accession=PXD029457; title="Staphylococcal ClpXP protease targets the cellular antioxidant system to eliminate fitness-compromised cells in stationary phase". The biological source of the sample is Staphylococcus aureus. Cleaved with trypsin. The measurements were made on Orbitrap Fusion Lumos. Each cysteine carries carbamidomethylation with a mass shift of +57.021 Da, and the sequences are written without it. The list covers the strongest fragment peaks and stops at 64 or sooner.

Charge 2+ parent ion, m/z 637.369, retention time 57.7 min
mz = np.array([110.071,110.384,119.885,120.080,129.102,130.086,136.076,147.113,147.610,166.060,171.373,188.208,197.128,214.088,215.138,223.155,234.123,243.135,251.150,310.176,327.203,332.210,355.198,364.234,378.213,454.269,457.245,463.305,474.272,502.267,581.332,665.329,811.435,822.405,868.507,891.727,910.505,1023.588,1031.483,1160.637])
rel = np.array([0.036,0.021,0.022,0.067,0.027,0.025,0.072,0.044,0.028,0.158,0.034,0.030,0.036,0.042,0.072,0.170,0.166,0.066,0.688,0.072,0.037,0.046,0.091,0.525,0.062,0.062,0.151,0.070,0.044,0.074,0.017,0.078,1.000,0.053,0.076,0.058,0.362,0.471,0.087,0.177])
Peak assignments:
* 110.071 = imm H
* 120.080 = imm F
* 129.102 = y1-H2O+
* 130.086 = y1-NH3+
* 136.076 = imm Y
* 147.113 = y1+
* 197.128 = internal-VP
* 223.155 = a2+
* 251.150 = b2+
* 310.176 = y2+
* 355.198 = internal-PSGI
* 364.234 = b3+
* 457.245 = y3+
* 463.305 = b4+
* 502.267 = internal-PSGIF
* 665.329 = internal-PSGIFY
* 811.435 = y7+
* 910.505 = y8+
* 1023.588 = y9+
* 1160.637 = y10+
Ranked matches:
1. LHLVPSGIFYK, probability 0.99
Modifications: none
Monoisotopic mass: 1272.7230 Da
Explained intensity: 78%
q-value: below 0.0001
Taxon: Staphylococcus aureus
Order not fixed by the main ion series: P5-I8